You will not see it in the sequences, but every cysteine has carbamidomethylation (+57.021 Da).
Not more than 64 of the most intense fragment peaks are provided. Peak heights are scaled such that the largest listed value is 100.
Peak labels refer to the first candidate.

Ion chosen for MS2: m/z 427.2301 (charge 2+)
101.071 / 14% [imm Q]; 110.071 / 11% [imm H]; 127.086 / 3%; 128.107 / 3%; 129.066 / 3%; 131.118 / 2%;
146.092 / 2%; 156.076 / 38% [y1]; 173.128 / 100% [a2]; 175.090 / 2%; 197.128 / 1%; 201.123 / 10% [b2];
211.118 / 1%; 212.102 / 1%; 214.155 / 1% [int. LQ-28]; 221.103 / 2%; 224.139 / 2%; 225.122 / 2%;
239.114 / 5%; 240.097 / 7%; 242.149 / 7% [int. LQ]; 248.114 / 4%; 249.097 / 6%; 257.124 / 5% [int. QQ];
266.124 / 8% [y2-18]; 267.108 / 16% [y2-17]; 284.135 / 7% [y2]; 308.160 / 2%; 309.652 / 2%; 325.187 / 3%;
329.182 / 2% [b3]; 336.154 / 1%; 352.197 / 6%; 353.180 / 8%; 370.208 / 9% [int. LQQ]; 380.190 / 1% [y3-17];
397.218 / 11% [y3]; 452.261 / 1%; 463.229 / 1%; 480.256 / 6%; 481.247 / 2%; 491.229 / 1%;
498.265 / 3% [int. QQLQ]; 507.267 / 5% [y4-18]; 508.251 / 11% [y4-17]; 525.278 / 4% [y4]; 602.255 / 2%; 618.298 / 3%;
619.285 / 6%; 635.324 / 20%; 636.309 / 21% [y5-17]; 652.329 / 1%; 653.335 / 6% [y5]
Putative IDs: {"SLQQLQH": "firm, 99%"}
Matched intensity: 72%; Backbone bonds with an ion: 5 of 6; Neutral mass: 852.446 Da; Residues the ladder does not order: S1-L2

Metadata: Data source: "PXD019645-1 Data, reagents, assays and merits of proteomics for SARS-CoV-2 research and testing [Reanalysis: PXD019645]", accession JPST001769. Protein cleavage by trypsin. Run on Orbitrap Fusion Lumos.